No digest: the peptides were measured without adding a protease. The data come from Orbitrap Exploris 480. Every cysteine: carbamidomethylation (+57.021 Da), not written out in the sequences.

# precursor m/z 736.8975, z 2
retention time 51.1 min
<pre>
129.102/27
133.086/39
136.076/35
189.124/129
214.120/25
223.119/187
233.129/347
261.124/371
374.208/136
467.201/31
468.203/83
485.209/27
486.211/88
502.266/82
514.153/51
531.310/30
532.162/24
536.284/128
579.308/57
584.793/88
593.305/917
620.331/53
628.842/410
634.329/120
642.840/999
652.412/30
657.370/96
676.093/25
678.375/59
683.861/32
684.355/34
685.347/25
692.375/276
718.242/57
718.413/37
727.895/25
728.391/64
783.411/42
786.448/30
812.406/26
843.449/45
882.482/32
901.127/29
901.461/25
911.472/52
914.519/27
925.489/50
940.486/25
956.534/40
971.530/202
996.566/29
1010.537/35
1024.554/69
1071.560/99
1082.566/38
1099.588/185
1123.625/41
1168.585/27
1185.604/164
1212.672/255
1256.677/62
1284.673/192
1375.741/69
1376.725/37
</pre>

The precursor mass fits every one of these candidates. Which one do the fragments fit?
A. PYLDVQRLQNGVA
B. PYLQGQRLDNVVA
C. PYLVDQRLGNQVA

(B)

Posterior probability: 0.99
Fragment assignments: 189.124 y2; 786.448 y7; 971.530 y9; 1099.588 y10; 1212.672 y11; 1375.741 y12; 261.124 b2; 374.208 b3; 502.266 b4; 843.449 b7; 956.534 b8; 1071.560 b9; 536.284 b9^2; 1185.604 b10; 593.305 b10^2; 1284.673 b11; 642.840 b11^2; 692.375 b12^2; 1082.566 y10-NH3; 1168.585 b10-NH3; 584.793 b10-NH3^2; 634.329 b11-NH3^2; 683.861 b12-NH3^2; 233.129 a2; 1256.677 a11; 727.895 prec-H2O^2; 728.391 prec-NH3^2; 214.120 NV internal; 136.076 imm. Y